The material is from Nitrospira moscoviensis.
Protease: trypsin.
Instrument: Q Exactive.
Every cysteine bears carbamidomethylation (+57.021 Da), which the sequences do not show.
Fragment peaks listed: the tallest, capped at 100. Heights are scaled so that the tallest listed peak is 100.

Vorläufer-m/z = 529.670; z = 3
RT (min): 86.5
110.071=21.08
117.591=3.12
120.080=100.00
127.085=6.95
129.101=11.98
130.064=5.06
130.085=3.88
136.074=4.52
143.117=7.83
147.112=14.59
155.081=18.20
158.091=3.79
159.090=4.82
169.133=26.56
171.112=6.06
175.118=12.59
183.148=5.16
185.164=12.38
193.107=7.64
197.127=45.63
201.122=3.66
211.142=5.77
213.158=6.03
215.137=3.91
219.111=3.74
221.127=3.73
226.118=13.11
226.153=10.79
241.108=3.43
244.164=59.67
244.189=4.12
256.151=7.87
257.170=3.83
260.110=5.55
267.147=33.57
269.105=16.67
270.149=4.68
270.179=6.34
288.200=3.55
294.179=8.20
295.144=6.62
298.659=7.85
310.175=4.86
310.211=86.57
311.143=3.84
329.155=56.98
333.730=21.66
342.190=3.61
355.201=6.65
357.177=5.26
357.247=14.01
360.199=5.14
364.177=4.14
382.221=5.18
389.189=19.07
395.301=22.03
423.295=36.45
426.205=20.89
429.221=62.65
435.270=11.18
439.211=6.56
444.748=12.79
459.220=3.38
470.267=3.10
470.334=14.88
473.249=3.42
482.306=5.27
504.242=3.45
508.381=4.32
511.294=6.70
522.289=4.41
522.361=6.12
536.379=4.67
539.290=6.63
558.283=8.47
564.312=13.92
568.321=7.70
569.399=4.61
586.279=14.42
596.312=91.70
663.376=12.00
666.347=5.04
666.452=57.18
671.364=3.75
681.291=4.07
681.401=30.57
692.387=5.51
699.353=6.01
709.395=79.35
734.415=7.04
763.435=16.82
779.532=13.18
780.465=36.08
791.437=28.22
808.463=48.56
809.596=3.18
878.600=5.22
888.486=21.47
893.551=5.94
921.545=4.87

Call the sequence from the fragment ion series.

The 3+ precursor ion, m/z 529.670, has neutral mass 1585.988 Da.

We read the y series from the C-terminus, starting from water plus a proton (19.018):
y1 147.112: +128.094 = K
y2 244.164: +97.052 = P
y3 357.247: +113.083 = L/I
y4 470.334: +113.087 = L/I
y5 569.399: +99.065 = V
y6 666.452: +97.053 = P
y7 779.532: +113.080 = L/I
y8 878.600: +99.068 = V
Step from the final y ion to the whole peptide (MH+): 708.40 = a gap, not read here

With a proton (1.007) as the starting point, the b ladder from the N-terminus reads:
b 329.155: +328.148 = a gap, not read here
b 426.205: +97.050 = P
b 539.290: +113.085 = L/I
b 596.312: +57.022 = G
b 709.395: +113.083 = L/I
b 808.463: +99.068 = V
b 921.545: +113.082 = L/I

Result: <328.148>PLGLVLPVLLPK, incomplete where a mass is shown. I and L are not distinguished.

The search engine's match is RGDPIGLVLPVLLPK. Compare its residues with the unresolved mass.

The gap of 328.148 is RGD, calculated 328.150.
Whole peptide: calculated 1585.992 Da, measured 1585.988.

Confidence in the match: high
Peak assignments: 129.101 -> y1-H2O, 130.085 -> y1-NH3, 147.112 -> y1, 226.153 -> y2-H2O, 244.164 -> y2, 270.149 -> b5^2+, 270.179 -> int. GLV, 298.659 -> b6^2+, 310.211 -> int. VLP, 311.143 -> b3-H2O, 329.155 -> b3, 333.730 -> y6^2+, 355.201 -> b7^2+, 357.247 -> y3, 423.295 -> int. LVLP, 426.205 -> b4, 470.334 -> y4, 511.294 -> a5, 539.290 -> b5, 569.399 -> y5, 596.312 -> b6, 666.452 -> y6, 681.401 -> a7, 709.395 -> b7, 779.532 -> y7, 780.465 -> a8, 791.437 -> b8-NH3, 808.463 -> b8, 878.600 -> y8, 893.551 -> a9, 921.545 -> b9